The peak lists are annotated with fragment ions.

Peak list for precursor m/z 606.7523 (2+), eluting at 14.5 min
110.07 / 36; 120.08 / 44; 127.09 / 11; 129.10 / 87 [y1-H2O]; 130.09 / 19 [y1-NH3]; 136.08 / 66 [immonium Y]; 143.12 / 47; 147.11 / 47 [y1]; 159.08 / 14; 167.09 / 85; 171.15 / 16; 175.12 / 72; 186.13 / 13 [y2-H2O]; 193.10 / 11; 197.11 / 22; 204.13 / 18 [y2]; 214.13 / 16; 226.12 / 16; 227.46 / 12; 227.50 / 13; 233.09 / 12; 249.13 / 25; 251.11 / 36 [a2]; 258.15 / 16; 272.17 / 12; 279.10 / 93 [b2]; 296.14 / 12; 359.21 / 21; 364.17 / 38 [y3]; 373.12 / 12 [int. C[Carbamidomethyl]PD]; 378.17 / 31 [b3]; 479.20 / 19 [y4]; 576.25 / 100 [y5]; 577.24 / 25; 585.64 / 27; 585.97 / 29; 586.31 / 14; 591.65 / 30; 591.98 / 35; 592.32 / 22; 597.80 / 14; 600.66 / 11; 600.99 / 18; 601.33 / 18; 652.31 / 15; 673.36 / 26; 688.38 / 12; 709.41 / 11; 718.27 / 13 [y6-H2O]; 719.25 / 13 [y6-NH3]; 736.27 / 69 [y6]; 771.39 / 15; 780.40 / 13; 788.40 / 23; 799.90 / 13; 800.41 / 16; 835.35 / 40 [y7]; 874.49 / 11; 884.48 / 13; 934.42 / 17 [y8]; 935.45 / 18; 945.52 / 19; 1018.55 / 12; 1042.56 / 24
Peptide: YDVVC[Carbamidomethyl]PDC[Carbamidomethyl]GK (99%)
Modifications: carbamidomethylation on C5 and carbamidomethylation on C8
Molecular formula: C50H77N13O18S2
Precursor mass error: -4.2 ppm
Intensity explained: 42%
Backbone bonds with an ion: 8 of 9
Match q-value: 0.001
Precursor neutral mass: 1211.490 Da
Stretches of unproven order: Y1-D2

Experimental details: The peptides result from digestion with trypsin. Spectra from Q Exactive HF, fragmentation method HCD.